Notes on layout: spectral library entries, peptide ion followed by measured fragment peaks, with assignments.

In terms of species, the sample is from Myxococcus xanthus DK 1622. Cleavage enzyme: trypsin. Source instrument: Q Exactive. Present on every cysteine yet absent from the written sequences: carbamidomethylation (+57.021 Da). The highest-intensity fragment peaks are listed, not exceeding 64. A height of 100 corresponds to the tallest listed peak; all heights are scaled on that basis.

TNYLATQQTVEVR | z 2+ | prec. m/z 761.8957
113.035/3, 129.066/7, 136.076/22 (imm Y), 158.093/2 (y1-NH3), 171.077/3,
172.071/4, 175.119/18 (y1), 181.061/4, 186.087/4, 188.104/4 (a2),
198.088/3 (b2-H2O), 199.072/4 (b2-NH3), 216.098/100 (b2), 230.114/2 (int. TQ), 246.156/7,
249.160/11 (int. YL-CO), 250.119/4 (int. NY-CO), 268.129/2, 274.188/19 (y2), 277.155/9 (int. YL),
278.114/4 (int. NY), 285.156/8, 334.139/8, 348.194/2 (int. YLA), 351.166/4 (a3),
361.150/2 (b3-H2O), 362.133/3 (b3-NH3), 374.171/2, 379.161/51 (b3), 381.214/2,
391.198/4 (int. NYL), 403.231/11 (y3), 419.193/2, 447.224/8, 464.252/3 (a4),
474.236/2 (b4-H2O), 475.222/3 (b4-NH3), 492.246/5 (b4), 502.299/6 (y4), 507.272/2 (y9-H2O^2),
518.265/3, 532.325/9, 535.287/2, 546.262/2 (b5-NH3), 563.276/3,
603.347/10 (y5), 713.389/2 (y6-H2O), 714.378/3 (y6-NH3), 731.406/15 (y6), 753.371/3,
842.442/4 (y7-NH3), 859.464/18 (y7), 892.389/3, 943.484/2 (y8-NH3), 960.512/44 (y8),
963.428/6, 966.454/2, 987.511/2, 1013.537/8 (y9-H2O), 1031.548/68 (y9),
1126.476/6, 1144.633/27 (y10), 1239.578/4, 1307.697/11 (y11)
ID confidence: 0.99

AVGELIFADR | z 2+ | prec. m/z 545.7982
84.045/4 (imm E-H2O), 84.082/15, 86.097/31 (imm L/I), 90.056/11, 101.071/2,
102.055/3 (imm E), 110.072/3, 112.087/3 (imm R-NH3), 116.071/1, 120.081/9 (imm F),
129.102/43 (int. VG-CO), 136.076/5, 143.118/82 (a2), 154.122/4, 157.097/2 (int. VG),
158.092/3 (y1-NH3), 159.076/3 (int. GE-CO), 171.113/28 (b2), 175.119/33 (y1), 183.149/3,
187.072/9 (int. GE), 187.107/3, 199.180/3, 201.123/1, 211.144/3,
215.139/1, 222.124/5, 225.159/1, 228.135/9 (b3), 229.155/12,
240.135/16, 243.170/100, 258.109/1, 258.143/5, 273.119/3 (y2-NH3),
286.139/4 (int. VGE), 290.145/2 (y2), 300.155/14 (int. GEL), 329.181/3 (a4), 344.155/2 (y3-NH3),
357.177/5 (b4), 361.182/7 (y3), 369.191/3, 370.195/3, 371.193/3,
387.202/5, 388.206/6, 405.212/3, 491.224/3 (y4-NH3), 508.252/25 (y4),
536.336/1, 569.377/12, 570.380/25, 571.383/26, 621.336/23 (y5),
683.472/5, 684.467/9, 734.419/20 (y6), 830.535/6, 831.535/16,
832.539/20, 863.461/5 (y7), 903.463/1 (y8-NH3), 920.484/48 (y8)
ID confidence: 0.99

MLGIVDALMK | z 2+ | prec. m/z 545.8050
84.045/3, 84.081/11 (imm K-NH3), 86.097/100 (imm L/I), 89.060/2, 101.071/2,
102.055/5, 104.053/42 (imm M), 110.072/9, 120.081/19, 129.102/13 (y1-H2O),
130.086/3 (y1-NH3), 136.075/10, 143.081/1, 143.118/10 (int. LG-CO), 147.113/15 (y1),
157.133/4 (int. AL-CO), 158.093/1, 159.076/4 (int. DA-CO), 159.091/2, 169.097/2,
169.133/5, 171.113/3 (int. LG), 172.116/31, 175.119/13, 183.149/2,
185.129/1 (int. AL), 185.164/2, 187.070/2 (int. DA), 197.128/2, 199.181/15,
215.139/4, 217.137/91 (a2), 227.103/2, 227.175/2, 227.546/2,
243.134/2, 245.132/16 (b2), 246.180/2, 268.166/1, 278.154/9 (y2),
286.140/4 (int. VDA), 288.203/1, 300.155/2 (int. DAL), 302.154/12 (b3), 357.176/5,
391.237/6 (y3), 399.225/2 (int. IVDA), 428.250/2, 431.193/1 (int. DALM), 456.246/8,
462.276/7 (y4), 470.265/1, 541.337/2, 554.373/2, 569.331/4,
577.301/6 (y5), 665.924/2, 675.434/2, 676.367/14 (y6), 731.978/1,
846.474/30 (y8), 847.467/9, 928.532/2, 959.550/5 (y9)
ID confidence: 0.99